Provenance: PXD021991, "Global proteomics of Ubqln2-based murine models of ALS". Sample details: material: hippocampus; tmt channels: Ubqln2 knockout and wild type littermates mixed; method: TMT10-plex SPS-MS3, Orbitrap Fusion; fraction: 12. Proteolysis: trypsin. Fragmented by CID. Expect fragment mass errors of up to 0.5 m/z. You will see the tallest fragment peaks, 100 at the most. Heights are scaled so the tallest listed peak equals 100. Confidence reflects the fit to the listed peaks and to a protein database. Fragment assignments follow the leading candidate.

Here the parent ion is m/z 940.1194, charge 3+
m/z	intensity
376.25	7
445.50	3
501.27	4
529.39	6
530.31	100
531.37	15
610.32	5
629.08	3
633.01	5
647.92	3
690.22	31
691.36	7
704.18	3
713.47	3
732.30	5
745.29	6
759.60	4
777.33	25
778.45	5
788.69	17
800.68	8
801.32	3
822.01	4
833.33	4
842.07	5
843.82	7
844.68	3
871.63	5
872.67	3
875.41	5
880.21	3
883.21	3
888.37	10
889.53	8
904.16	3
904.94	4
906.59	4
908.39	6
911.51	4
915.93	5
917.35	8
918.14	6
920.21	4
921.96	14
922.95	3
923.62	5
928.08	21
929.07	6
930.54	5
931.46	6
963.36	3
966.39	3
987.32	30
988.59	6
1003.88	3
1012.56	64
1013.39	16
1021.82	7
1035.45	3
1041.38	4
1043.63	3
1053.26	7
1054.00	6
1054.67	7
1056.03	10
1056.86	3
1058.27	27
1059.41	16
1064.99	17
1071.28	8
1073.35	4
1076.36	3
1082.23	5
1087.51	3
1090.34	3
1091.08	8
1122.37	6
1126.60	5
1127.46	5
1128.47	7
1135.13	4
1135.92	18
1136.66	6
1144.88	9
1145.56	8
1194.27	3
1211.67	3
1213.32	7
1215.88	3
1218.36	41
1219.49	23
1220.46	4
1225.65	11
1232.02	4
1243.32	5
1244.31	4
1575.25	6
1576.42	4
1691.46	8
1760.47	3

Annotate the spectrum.
376.25 = y1+ +K(tmt), 530.31 = y3+ +PG, 690.22 = y4+ +C(cam), 777.33 = y5+ +S, 1128.47 = y8+ +STY, 1243.32 = y9+ +D, 888.37 = b6+, 987.32 = b7+ +V, 1058.27 = b8+ +A, 1218.36 = b9+ +C(cam), 788.69 = b12++ +PFI, 1064.99 = b17++, 1144.88 = b18++ +C(cam), 1012.56 = b16-H2O++, 1056.03 = b17-H2O++, 1135.92 = b18-H2O++, 531.37 = y3+ isotope, 691.36 = y4+ isotope, 778.45 = y5+ isotope, 1059.41 = b8+ isotope, 1219.49 = b9+ isotope, 1244.31 = y9+ isotope

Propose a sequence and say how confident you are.
(tmt)-NSQEAEVAC(cam)PFIDSTYSC(cam)PGK(tmt) [99%]

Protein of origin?
RanBP-type and C3HC4-type zinc finger-containing protein 1 (Rbck1, Q9WUB0, Mus musculus), residues 313 to 333.

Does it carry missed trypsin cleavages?
No missed cleavages.